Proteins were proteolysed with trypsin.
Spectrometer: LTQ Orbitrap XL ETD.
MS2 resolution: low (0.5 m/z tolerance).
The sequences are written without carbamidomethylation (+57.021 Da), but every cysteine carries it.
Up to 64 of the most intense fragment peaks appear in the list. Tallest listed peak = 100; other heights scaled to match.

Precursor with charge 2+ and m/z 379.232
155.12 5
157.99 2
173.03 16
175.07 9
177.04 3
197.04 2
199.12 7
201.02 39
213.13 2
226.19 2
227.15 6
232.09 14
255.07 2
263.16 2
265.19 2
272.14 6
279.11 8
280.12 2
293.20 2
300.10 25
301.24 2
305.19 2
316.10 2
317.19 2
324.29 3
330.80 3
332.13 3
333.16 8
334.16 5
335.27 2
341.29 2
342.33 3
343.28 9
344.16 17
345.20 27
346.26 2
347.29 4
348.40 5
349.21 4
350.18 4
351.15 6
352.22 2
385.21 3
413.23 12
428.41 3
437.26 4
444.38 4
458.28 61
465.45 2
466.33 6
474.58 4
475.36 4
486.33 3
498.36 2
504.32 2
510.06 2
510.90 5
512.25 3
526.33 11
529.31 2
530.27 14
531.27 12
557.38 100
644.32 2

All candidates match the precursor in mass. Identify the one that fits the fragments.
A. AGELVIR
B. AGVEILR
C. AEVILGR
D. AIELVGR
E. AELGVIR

AEVILGR (C). Looking at matched b and y ions, we get 2 for A, 4 for B, 11 for C, 6 for D and 6 for E.

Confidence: 98%
Marked peaks: 173.03 (a2), 175.07 (y1), 201.02 (b2), 232.09 (y2), 272.14 (a3), 279.11 (y5²⁺), 300.10 (b3), 344.16 (y6²⁺), 345.20 (y3), 413.23 (b4), 458.28 (y4), 526.33 (b5), 557.38 (y5)